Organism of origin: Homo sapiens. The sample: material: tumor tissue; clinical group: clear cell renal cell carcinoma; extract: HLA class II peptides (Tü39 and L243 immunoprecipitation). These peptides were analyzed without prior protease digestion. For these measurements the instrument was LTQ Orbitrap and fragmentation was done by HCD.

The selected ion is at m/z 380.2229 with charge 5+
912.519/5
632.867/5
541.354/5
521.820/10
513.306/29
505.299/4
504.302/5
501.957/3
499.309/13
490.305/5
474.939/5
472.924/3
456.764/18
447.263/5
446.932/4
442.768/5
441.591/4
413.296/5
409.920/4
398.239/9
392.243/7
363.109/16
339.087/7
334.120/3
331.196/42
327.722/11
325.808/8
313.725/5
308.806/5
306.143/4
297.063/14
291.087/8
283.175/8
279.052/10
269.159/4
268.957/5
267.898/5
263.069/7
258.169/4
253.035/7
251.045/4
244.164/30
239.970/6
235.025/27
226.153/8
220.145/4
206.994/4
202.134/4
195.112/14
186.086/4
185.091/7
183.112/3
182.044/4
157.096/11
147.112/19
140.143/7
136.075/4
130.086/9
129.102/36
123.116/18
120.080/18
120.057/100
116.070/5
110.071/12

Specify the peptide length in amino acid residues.
Residue count: 16.

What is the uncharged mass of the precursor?
Result 1896.078 Da; calc: (m/z − 1.00728) × 5.

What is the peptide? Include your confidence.
RKKQIEELKGQEVSPK
ID confidence: secure, 99%

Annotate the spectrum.
331.196 y3 | 129.102 y1-18 | 244.164 y2 | 513.306 b8^2 | 147.112 y1 | 456.764 b7^2 | 157.096 y3-18^2 | 327.722 b5^2 | 130.086 y1-17 | 226.153 y2-18 | 392.243 b6^2 | 413.296 b3 | 447.263 b11^3 iso1 | 504.302 b8-18^2 | 912.519 b7 | 541.354 b4 | 446.932 b11^3

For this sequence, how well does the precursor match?
The calculated m/z equals 380.2231; accordingly, the error equals -0.6 ppm.